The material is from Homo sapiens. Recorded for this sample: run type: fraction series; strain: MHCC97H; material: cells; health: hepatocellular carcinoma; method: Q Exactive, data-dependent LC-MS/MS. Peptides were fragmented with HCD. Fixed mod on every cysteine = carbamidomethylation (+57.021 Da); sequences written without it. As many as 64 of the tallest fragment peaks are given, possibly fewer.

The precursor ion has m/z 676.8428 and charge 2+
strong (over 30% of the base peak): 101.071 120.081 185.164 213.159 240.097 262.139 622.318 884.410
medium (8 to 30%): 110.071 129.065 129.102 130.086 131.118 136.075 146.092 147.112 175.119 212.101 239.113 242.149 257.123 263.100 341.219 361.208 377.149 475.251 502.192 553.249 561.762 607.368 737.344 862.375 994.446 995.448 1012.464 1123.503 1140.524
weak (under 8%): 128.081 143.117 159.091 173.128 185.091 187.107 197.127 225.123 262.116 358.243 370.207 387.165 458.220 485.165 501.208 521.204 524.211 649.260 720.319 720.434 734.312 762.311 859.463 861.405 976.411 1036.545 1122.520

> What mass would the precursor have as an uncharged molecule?
Computed: 1351.671 Da. Method: (m/z − 1.00728) × 2.

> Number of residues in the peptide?
Residue count: 11.

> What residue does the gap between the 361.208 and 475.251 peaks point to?
Gap of 114.043 observed, consistent with residue mass 114.043 for asparagine (N).

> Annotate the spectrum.
147.112 y1
262.139 y2
361.208 y3
475.251 y4
622.318 y5
737.344 y6
884.410 y7
1012.464 y8
1140.524 y9
213.159 b2
341.219 b3
129.102 y1-18
130.086 y1-17
458.220 y4-17
720.319 y6-17
994.446 y8-18
995.448 y8-17
1122.520 y9-18
1123.503 y9-17
561.762 y9-18^2
861.405 b7-17
185.164 a2
242.149 LQ internal
257.123 QQ internal
262.116 FN internal
263.100 FD internal
370.207 LQQ internal
524.211 FDFN internal
101.071 Q immonium
120.081 F immonium

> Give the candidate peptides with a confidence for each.
VLQQFDFNVDK
How sure: firm

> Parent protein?
SPATS2-like protein (SPATS2L, Q9NUQ6), residues 32 to 42.

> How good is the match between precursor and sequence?
Calculated m/z 676.8459 implies an error of -4.6 ppm.

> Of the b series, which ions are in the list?
b2 and b3.